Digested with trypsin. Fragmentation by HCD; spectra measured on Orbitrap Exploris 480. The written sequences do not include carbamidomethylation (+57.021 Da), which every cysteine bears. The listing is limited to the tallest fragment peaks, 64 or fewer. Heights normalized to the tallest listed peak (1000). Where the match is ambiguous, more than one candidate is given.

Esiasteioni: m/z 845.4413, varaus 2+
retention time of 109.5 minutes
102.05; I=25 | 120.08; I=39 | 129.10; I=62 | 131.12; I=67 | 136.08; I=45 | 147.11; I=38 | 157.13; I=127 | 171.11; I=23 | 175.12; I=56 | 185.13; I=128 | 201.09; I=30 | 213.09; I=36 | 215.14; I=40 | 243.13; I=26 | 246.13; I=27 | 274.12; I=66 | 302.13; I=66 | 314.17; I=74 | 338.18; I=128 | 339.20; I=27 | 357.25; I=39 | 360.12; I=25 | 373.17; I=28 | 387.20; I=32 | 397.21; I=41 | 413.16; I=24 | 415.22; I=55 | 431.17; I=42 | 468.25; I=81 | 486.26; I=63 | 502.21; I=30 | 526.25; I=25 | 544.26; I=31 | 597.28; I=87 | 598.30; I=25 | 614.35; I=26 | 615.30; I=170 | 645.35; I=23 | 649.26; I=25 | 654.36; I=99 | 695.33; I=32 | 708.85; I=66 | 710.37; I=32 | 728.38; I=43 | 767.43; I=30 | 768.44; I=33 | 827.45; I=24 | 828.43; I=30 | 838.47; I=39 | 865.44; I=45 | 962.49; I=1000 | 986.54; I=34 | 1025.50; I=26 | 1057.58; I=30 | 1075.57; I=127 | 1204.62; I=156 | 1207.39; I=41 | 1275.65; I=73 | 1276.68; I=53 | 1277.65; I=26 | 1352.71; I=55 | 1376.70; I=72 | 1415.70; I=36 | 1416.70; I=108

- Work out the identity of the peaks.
  immonium E = 102.05, immonium Y = 136.08, a2 = 157.13, GI internal = 171.11, y1 = 175.12, b2 = 185.13, AE internal = 201.09, LE-CO internal = 215.14, LE internal = 243.13, ETA internal = 302.13, b3 = 314.17, y2 = 338.18, b4-H2O = 397.21, b4 = 415.22, b5-H2O = 468.25, b5 = 486.26, b6-H2O = 597.28, b6 = 615.30, y5 = 695.33, b7-H2O = 710.37, b7 = 728.38, y7 = 865.44, y8 = 962.49, y9-H2O = 1057.58, y9 = 1075.57, y10 = 1204.62, y11 = 1275.65, y12 = 1376.70

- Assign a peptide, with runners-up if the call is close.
  ALETAEIPGIIEDYR, firm, 99%
Likely co-fragmented peptide: LCPDM(+15.99)AFAIGPLPDR [z=2] - b2 = 274.12, y3 = 387.20, y6 = 654.36, y7 = 767.43, y13 = 1415.70